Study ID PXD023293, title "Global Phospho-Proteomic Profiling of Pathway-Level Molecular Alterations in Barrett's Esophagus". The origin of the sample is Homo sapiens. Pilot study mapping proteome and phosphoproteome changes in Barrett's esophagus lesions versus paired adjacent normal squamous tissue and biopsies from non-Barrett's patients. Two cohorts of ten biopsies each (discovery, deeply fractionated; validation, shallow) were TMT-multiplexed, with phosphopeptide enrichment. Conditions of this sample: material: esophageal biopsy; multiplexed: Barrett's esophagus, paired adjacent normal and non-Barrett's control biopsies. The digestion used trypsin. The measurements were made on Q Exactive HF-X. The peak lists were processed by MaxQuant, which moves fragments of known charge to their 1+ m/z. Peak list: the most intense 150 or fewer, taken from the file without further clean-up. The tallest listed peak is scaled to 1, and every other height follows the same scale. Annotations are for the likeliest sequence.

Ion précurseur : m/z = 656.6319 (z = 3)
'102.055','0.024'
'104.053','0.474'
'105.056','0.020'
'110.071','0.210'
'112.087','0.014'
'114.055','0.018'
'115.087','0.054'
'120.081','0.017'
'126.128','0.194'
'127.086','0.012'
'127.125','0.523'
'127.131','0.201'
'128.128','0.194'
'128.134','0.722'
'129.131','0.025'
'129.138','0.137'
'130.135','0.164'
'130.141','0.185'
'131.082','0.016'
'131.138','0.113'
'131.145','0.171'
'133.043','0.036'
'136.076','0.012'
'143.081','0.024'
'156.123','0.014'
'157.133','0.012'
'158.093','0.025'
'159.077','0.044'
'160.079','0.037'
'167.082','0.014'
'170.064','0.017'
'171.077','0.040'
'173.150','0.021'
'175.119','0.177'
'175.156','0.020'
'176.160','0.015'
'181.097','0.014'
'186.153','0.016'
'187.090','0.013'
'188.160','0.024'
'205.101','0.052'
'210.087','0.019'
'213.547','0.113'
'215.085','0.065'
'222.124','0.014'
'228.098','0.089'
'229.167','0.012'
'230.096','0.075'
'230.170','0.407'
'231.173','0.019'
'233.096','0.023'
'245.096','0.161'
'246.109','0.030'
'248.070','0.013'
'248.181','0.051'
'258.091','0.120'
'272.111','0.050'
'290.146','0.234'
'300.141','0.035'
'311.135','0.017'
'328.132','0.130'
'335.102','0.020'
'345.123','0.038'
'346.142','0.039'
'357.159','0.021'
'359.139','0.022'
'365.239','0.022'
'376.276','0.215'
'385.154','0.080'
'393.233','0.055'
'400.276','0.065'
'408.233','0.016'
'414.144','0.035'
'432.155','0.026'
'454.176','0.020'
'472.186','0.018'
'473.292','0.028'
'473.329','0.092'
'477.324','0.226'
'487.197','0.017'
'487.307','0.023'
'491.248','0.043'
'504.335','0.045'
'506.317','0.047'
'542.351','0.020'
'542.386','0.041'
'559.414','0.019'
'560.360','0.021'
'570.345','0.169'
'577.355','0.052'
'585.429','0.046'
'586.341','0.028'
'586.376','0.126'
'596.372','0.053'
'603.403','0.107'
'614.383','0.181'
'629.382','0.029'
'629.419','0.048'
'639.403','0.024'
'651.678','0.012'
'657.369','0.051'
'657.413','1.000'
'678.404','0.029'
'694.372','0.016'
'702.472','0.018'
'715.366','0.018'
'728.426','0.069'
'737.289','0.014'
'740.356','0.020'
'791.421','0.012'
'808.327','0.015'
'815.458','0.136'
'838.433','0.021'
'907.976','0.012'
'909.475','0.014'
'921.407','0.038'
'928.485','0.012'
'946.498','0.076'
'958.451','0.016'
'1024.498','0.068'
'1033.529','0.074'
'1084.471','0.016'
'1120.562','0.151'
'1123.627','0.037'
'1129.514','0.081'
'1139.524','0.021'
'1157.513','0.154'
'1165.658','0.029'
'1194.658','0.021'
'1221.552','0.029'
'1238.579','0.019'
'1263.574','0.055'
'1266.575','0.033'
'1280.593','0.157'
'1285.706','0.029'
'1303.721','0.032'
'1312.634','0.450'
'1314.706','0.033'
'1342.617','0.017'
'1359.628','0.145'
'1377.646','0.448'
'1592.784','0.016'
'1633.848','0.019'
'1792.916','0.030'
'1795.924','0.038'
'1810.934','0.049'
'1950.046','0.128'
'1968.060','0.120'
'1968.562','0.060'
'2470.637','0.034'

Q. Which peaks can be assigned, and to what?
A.
y(1): 376.28
y(2): 477.32
y(3): 614.38
y(4): 728.43
y(5): 815.46
y(5)^2: 408.23
y(6): 946.50
y(7): 1033.53
y(8): 1120.56
y(9): 1280.59
y(10): 1377.65
b(1): 114.06
b(2): 245.10
b(3): 346.14
y(3)-18: 596.37
y(6)-18: 928.49
y(9)-17: 1263.57
y(10)-18: 1359.63
b(3)-18: 328.13
b(4)-18: 385.15
b(5)-18: 472.19
TGS-18 internal: 228.10
TGS internal: 246.11
C[Carbamidomethyl]SS internal: 335.10
PC[Carbamidomethyl]S internal: 345.12
TPC[Carbamidomethyl] internal: 359.14
PC[Carbamidomethyl]SS internal: 432.16
immonium M: 104.05
immonium H: 110.07
immonium C(cam): 133.04
whole tag: 230.17
reporter: 126.13
reporter: 127.13
reporter: 127.13
reporter: 128.13
reporter: 128.13
reporter: 129.13
reporter: 129.14
reporter: 130.14
reporter: 130.14
reporter: 131.14
reporter: 131.15
immonium M M+1: 105.06
whole tag M+1: 231.17

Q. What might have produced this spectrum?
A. [Acetyl]-AMTGSTPC[Carbamidomethyl]SSMSNHTK[TMT6plex]
Probability: 0.99

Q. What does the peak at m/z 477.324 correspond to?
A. The peak at m/z 477.324 is assigned to y(2), which represents the last 2 residues (TK), charge 1+.